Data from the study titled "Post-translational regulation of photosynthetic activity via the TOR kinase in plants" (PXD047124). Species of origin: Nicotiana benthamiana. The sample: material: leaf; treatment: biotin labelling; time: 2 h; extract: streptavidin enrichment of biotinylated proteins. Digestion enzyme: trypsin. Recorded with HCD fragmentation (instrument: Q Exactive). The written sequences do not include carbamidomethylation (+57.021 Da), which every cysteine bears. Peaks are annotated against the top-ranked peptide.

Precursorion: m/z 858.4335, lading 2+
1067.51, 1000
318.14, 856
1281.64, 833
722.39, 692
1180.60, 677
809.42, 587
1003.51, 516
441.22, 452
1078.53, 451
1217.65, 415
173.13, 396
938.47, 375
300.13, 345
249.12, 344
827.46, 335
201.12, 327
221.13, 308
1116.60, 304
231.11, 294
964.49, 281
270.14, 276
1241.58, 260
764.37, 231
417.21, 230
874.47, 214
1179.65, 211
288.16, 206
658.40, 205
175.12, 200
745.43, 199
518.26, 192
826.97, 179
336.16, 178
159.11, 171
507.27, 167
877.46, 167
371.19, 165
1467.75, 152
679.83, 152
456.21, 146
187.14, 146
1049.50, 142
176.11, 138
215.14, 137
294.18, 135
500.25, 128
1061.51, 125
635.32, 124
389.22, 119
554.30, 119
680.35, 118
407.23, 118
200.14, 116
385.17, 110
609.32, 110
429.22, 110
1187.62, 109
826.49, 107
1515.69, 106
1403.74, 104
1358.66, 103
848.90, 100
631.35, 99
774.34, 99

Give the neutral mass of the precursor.
1714.852 Da; that is (m/z − 1.00728) times 2.

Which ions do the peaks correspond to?
mz,ion
294.18,y2 +FK
441.22,y3 +M(ox)
554.30,y4 +I
722.39,y6 +PA
809.42,y7 +S
938.47,y8 +E
1067.51,y9 +E
1180.60,y10 +I
1281.64,y11 +T
249.12,b2 +FT
336.16,b3 +S
658.40,y6-CH4SO
745.43,y7-CH4SO
874.47,y8-CH4SO
1003.51,y9-CH4SO
1049.50,y9-H2O
1403.74,y13-CH4SO
231.11,b2-H2O
318.14,b3-H2O
417.21,b4-H2O
518.26,b5-H2O
221.13,a2
173.13,VT-CO internal
187.14,TI-CO internal
201.12,VT internal
215.14,TI internal
270.14,TSV-H2O internal
288.16,TSV internal
385.17,ESPA internal
429.22,PAIM(ox) internal

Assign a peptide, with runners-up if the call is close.
FTSVTIEESPAIM(ox)FK
Confidence in the match: 0.99

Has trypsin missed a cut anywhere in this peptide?
There are none.

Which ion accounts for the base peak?
The ion y9 accounts for m/z 1067.51: the last 9 residues (EESPAIMFK), charge 1+.

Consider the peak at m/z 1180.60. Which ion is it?
The ion at m/z 1180.60 is y10, corresponding to the last 10 residues (IEESPAIMFK), charge 1+.